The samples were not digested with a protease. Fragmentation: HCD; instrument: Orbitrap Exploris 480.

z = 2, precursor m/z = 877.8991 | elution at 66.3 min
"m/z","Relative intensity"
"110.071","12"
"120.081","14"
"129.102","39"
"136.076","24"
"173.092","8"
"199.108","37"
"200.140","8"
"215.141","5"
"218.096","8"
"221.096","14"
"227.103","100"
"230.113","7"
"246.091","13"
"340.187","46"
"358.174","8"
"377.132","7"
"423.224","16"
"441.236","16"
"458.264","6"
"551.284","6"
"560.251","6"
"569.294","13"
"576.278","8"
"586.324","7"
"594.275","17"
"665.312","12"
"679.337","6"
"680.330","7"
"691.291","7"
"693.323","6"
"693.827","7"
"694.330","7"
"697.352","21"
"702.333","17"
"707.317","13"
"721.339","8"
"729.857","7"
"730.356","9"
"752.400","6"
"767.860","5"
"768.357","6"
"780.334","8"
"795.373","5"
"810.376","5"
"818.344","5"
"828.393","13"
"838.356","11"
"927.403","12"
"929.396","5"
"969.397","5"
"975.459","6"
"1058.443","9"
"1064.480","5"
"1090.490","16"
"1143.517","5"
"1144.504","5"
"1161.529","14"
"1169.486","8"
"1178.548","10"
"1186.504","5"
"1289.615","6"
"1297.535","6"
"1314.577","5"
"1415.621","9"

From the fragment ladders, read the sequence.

The precursor is at m/z 877.8991, its charge is 2+, and its neutral mass is 1753.784 Da.

y ladder from the C-terminus, baseline water + proton = 19.018:
y2 221.096: +202.078 = possibly A + M, or C + V, or D + S, or T + T (order not shown)
y 594.275: +373.179 = residues left unassigned
y 665.312: +71.037 = A
y 780.334: +115.022 = D
y 927.403: +147.069 = F
y 1058.443: +131.040 = M
y 1186.504: +128.061 = Q
y 1314.577: +128.073 = Q
y 1415.621: +101.044 = T
How far from the last y ion to MH+? 339.17 = residues left unassigned

b ions read from the N-terminal end; the starting point is a proton (1.007):
b2 227.103: +226.096 = possibly E + P (order not shown)
b3 340.187: +113.084 = L/I
b4 441.236: +101.049 = T
b5 569.294: +128.058 = Q
b6 697.352: +128.058 = Q
b7 828.393: +131.041 = M
b8 975.459: +147.066 = F
b9 1090.490: +115.031 = D
b10 1161.529: +71.039 = A
b11 1289.615: +128.086 = K

b 1289.615 plus y 221.096 differs from the neutral mass plus two protons by 245.09 = possibly M + N (order not shown)

These steps get as far as <gap 226.096>LTQQMFDAK<gap 245.09><gap 202.078>, leaving the gaps open. Read L as L or I.

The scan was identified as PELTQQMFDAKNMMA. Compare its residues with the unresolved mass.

The gap of 226.096 is PE, calculated 226.095.
The gap of 245.09 is NM, calculated 245.083.
The gap of 202.078 is MA, calculated 202.078.
Its calculated mass is 1753.784 Da, and the precursor gives 1753.784.

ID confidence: 0.99
Peak identities: y2 221.096, y5 594.275, y6 665.312, y7 780.334, y8 927.403, y9 1058.443, y10 1186.504, y11 1314.577, y12 1415.621, b2 227.103, b3 340.187, b4 441.236, b5 569.294, b6 697.352, b7 828.393, b8 975.459, b9 1090.490, b10 1161.529, b11 1289.615, b12^2+ 702.333, b13^2+ 767.860, y10-NH3 1169.486, y11-NH3 1297.535, b4-H2O 423.224, b5-H2O 551.284, b6-H2O 679.337, b6-NH3 680.330, b7-H2O 810.376, b10-H2O 1143.517, b10-NH3 1144.504, b12-H2O^2+ 693.323, b12-NH3^2+ 693.827, a2 199.108, int(AK) 200.140, int(LT) 215.141, int(NM-CO) 218.096, int(TQ) 230.113, int(NM) 246.091, int(TQQ) 358.174, int(NMM) 377.132, immonium F 120.081, b12-NH3^2+ isotope 694.330, b13^2+ isotope 768.357